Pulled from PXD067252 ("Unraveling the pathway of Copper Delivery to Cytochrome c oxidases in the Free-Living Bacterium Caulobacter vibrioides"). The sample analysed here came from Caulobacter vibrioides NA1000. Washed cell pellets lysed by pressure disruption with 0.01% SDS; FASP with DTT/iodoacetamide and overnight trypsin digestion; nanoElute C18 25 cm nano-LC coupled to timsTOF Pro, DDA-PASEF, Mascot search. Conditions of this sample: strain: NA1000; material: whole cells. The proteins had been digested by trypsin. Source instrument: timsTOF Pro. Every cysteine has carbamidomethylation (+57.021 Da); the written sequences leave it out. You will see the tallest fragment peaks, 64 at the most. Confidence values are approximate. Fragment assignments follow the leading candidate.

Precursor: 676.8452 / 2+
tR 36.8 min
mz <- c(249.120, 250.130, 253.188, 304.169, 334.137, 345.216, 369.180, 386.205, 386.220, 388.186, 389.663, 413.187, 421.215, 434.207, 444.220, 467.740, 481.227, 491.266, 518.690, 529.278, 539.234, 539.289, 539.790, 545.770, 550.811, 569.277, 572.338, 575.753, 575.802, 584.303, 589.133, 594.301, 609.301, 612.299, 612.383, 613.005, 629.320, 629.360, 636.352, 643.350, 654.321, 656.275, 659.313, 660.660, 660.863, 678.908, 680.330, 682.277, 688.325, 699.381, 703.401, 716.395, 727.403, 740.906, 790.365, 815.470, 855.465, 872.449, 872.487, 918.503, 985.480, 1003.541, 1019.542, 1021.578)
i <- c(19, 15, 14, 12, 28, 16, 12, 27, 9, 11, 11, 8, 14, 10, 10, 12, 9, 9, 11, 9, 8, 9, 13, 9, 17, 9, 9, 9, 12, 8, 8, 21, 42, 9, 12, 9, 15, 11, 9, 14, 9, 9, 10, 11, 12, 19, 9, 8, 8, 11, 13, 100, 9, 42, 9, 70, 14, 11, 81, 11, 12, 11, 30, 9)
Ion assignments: 345.22 is y3 +TPK; 572.34 is y5 +NI; 629.36 is y6 +G; 716.40 is y7 +S; 815.47 is y8 +V; 872.49 is y9 +G; 1019.54 is y10 +F; 334.14 is b3 +GFE; 699.38 is y7-NH3; 855.47 is y9-NH3; 386.21 is internal-GNIT
Putative IDs:
#1 GFEFGVSGNITPK (prob. 99%)
Elemental formula: C62H93N15O19
Monoisotopic mass: 1351.6772 Da
Bond coverage: 7 of 12
Protein match: TonB-dependent receptor (CCNA_00028, A0A0H3C5S7)
Location: 626-638
Organism: Caulobacter vibrioides
Precursor neutral mass: 1351.676 Da
Stretches of unproven order: G1-E3, N9-I10, T11-K13